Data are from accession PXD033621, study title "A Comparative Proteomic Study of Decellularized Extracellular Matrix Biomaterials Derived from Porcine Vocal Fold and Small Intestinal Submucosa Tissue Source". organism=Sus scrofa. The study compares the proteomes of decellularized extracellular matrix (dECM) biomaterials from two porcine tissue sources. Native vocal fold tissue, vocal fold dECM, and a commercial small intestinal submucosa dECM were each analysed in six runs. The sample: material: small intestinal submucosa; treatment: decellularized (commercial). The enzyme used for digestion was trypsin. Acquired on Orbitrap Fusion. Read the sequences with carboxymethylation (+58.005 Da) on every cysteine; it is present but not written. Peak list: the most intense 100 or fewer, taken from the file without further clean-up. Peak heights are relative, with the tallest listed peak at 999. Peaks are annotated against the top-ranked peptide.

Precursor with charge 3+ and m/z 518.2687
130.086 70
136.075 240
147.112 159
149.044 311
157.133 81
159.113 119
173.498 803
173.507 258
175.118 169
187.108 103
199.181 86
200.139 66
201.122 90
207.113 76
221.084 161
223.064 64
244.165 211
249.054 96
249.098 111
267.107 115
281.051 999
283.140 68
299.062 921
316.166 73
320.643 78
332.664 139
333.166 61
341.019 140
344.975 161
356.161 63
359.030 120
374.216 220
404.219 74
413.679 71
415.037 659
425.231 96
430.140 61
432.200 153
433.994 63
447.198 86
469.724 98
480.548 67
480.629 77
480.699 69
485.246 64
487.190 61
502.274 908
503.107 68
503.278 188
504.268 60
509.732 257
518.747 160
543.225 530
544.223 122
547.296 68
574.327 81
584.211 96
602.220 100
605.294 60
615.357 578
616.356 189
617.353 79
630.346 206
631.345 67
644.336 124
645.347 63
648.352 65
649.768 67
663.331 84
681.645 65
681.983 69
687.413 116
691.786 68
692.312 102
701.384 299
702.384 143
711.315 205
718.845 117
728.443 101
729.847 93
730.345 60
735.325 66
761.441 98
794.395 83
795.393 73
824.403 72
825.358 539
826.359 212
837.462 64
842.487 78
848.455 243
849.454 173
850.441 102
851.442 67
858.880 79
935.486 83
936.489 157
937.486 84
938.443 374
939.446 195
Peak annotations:
y1: 175.118
b2-H2O: 249.098
b2: 267.107
PAN internal: 283.140
b5^2: 320.643
b6^2: 356.161
y3: 374.216
b3: 430.140
b8^2: 469.724
y4-NH3: 485.246
y4: 502.274
y4 13C: 503.278
b4: 543.225
b4 13C: 544.223
y5: 615.357
y5 13C: 616.356
b6: 711.315
y6: 728.443
b7: 825.358
b7 13C: 826.359
y7: 842.487
b8: 938.443
b8 13C: 939.446
Putative peptide: HEM[Dioxidation]LPANLIQAQR
Assignment confidence: 90%
Mods: dioxidation on M3
Formula: C65H109N21O21S
Theoretical neutral mass: 1551.7828 Da
Precursor mass error: +1.0 ppm
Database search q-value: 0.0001
Precursor neutral mass: 1551.784 Da
Order taken from the database: H1-E2, A11-Q12